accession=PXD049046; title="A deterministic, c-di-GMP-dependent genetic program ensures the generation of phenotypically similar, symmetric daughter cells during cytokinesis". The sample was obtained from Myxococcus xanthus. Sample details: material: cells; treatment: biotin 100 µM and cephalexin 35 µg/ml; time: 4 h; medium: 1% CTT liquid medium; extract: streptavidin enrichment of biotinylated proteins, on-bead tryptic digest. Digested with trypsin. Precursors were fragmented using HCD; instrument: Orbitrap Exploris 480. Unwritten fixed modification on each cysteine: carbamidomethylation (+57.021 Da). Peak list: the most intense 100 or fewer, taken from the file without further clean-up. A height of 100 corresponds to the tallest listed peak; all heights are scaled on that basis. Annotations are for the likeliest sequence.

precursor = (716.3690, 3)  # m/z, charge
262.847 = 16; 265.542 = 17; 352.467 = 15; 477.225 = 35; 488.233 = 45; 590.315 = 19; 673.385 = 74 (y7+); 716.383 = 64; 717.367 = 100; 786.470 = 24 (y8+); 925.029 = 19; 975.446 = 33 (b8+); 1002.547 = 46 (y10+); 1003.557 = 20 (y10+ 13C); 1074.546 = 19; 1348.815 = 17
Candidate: LPPEDLYM[Oxidation]VASELGAAIVDK (prob. 60%)